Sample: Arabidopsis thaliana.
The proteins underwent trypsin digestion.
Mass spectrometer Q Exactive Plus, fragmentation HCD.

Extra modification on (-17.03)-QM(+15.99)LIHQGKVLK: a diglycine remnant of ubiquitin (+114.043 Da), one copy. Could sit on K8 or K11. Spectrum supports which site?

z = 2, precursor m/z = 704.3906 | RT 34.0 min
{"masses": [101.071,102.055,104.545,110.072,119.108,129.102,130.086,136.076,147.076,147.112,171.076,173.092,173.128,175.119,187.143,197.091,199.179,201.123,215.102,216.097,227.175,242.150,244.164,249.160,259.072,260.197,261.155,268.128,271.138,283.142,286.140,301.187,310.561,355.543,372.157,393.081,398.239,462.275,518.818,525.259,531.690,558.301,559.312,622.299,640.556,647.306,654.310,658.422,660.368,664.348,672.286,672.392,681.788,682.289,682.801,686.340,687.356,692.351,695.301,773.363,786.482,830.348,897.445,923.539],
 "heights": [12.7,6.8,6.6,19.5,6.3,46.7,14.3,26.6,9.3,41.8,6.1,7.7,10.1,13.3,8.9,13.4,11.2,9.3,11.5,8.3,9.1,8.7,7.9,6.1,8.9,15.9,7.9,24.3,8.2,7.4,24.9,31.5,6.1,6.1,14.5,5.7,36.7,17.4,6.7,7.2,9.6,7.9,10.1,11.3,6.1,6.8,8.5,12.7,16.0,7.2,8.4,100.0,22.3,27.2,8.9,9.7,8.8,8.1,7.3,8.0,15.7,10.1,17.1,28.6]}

K8 fits y_1 at 147.112, y_2 at 260.197 and b_8++ at 525.259; the alternative, K11, fails to. Site assignment: K8 ((-17.03)-QM(+15.99)LIHQGK(+114.04)VLK).

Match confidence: 99%
What each peak is:
147.11 → y_1 +K
260.20 → y_2 +L
658.42 → y_5 +GK(+114.04)V
786.48 → y_6 +Q
923.54 → y_7 +H
462.28 → y_7++
518.82 → y_8++ +I
259.07 → b_2 +(-17.03)-QM(+15.99)
372.16 → b_3 +L
622.30 → b_5 +IH
525.26 → b_8++ +QGK(+114.04)
129.10 → y_1-H2O
130.09 → y_1-NH3
558.30 → b_5-CH4SO
672.39 → prec-CH4SO++
101.07 → immonium Q
110.07 → immonium H